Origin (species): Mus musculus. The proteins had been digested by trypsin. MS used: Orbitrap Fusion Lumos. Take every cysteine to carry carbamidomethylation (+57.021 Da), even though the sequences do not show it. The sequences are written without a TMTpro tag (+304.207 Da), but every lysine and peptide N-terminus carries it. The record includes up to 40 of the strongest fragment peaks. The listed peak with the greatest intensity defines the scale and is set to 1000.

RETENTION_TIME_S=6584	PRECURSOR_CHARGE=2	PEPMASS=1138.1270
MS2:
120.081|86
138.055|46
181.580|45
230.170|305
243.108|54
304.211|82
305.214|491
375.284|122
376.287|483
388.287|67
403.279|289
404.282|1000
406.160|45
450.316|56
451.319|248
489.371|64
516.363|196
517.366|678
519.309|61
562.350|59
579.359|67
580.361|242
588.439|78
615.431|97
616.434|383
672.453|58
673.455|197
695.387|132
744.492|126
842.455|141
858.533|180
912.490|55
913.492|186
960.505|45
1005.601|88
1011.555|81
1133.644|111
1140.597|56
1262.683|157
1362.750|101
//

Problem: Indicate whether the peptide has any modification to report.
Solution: Modifications to report: none.

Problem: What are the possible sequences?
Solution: {"VLVGANFEEVAFDEK": "99%"}

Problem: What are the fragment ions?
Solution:
120.08: Imm-F
243.11: int GAN
305.21: cleaved tag
376.29: a(1)
404.28: b(1)
406.16: int FEE
451.32: y(1)
489.37: a(2)
517.37: b(2)
562.35: y(2)-H2O
580.36: y(2)
588.44: a(3)
616.43: b(3)
673.46: b(4)
695.39: y(3)
744.49: b(5)
842.46: y(4)
858.53: b(6)
913.49: y(5)
1005.60: b(7)
1362.75: b(10)

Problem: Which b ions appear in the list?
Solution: b1, b2, b3, b4, b5, b6, b7 and b10.